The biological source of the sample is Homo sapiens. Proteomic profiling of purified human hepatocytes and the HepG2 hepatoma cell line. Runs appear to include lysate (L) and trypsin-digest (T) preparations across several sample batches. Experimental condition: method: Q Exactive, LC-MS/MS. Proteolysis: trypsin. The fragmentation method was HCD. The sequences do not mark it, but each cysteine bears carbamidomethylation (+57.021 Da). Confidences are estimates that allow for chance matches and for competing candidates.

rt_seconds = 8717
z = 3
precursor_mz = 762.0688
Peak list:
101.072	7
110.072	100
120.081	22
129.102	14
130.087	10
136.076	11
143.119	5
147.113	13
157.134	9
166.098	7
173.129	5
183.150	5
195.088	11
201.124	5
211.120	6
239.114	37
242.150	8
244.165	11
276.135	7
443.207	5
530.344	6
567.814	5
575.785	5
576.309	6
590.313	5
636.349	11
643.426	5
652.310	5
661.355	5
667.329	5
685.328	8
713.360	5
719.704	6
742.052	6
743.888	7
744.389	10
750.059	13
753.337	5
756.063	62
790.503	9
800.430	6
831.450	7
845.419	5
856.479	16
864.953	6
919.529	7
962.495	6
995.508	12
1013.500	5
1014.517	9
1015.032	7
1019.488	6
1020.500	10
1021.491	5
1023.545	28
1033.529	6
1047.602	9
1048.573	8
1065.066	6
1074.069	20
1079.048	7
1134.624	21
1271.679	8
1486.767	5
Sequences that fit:
1. HTGFLEISQHSQEFINRLK	confident
Mods: none | Chemical formula: C102H158N30O30 | Theoretical neutral mass: 2283.1760 Da | Matched intensity: 71% | Bonds covered: 14 of 18 | Observed mass: 2283.185 Da | Residues the ladder does not order: G3-F4, S8-Q9, N16-L18
Interpreted peaks:
147.113 → y1
530.344 → y4
643.426 → y5
790.503 → y6
919.529 → y7
1047.602 → y8
1134.624 → y9
567.814 → y9^2
1271.679 → y10
636.349 → y10^2
1486.767 → y12
743.888 → y12^2
800.430 → y13^2
864.953 → y14^2
1023.545 → y17^2
1074.069 → y18^2
239.114 → b2
443.207 → b4
685.328 → b6
1013.500 → b9
575.785 → b10^2
129.102 → y1-H2O
130.087 → y1-NH3
1014.517 → y17-H2O^2
1015.032 → y17-NH3^2
1065.066 → y18-H2O^2
667.329 → b6-H2O
995.508 → b9-H2O
211.120 → a2
756.063 → precursor-H2O^3
173.129 → int IS-CO
201.124 → int IS
101.072 → imm(Q)
110.072 → imm(H)
120.081 → imm(F)
744.389 → y12^2+i